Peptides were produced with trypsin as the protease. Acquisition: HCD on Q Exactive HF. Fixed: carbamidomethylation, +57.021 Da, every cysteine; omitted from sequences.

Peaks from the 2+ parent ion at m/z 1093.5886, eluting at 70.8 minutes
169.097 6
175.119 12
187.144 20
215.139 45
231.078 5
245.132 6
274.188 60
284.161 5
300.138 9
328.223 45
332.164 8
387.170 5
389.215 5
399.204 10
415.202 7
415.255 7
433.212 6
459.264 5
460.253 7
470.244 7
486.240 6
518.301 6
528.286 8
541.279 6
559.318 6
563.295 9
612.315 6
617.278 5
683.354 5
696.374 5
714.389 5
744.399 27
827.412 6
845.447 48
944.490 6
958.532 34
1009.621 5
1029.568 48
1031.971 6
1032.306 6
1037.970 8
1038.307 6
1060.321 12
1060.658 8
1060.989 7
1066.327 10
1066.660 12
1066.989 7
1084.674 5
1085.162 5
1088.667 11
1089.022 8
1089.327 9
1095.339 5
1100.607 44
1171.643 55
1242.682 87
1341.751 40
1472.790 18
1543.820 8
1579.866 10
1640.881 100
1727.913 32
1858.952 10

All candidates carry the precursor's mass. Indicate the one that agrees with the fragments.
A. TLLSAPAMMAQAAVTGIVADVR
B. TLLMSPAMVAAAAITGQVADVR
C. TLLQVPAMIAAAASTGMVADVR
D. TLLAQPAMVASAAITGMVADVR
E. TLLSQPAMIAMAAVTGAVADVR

Option B. Per candidate, the matched b and y ions number 9 for A, 22 for B, 8 for C, 8 for D and 11 for E.

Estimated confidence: high, 99%
Assigned peaks:
175.12,y1
274.19,y2
389.22,y3
460.25,y4
559.32,y5
744.40,y7
845.45,y8
958.53,y9
1029.57,y10
1100.61,y11
1171.64,y12
1242.68,y13
1472.79,y15
1543.82,y16
1640.88,y17
1727.91,y18
1858.95,y19
215.14,b2
328.22,b3
459.26,b4
714.39,b7
944.49,b9
528.29,b5-H2O
696.37,b7-H2O
827.41,b8-H2O
187.14,a2
169.10,internal PA
245.13,internal LM
300.14,internal PAM
332.16,internal LMS
387.17,internal MSPA
399.20,internal PAMV
470.24,internal PAMVA
541.28,internal PAMVAA